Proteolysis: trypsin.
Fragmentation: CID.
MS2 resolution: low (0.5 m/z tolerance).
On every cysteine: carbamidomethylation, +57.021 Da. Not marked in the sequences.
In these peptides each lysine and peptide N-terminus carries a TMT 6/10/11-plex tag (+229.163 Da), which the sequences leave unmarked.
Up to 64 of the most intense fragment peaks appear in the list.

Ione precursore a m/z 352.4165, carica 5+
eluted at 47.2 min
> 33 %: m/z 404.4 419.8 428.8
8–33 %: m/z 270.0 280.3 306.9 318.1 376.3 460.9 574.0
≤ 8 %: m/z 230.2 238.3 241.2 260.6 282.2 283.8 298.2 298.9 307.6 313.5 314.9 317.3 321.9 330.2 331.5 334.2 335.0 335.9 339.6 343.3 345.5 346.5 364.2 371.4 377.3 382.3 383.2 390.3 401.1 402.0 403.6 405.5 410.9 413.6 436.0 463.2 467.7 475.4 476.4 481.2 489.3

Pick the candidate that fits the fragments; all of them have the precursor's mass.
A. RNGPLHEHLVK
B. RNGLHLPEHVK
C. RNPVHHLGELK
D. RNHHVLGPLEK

B (RNGLHLPEHVK).

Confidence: near certain, 98%
Interpreted peaks:
b5+++ 270.0
y5+++ 280.3
y3++ 306.9
y6+++ 318.1
y1+ 376.3
y1+ 13C 377.3
b5++ 404.4
y5++ 419.8
b9+++ 428.8
b6++ 460.9
y2+ 475.4
y6++ 476.4
b8++ 574.0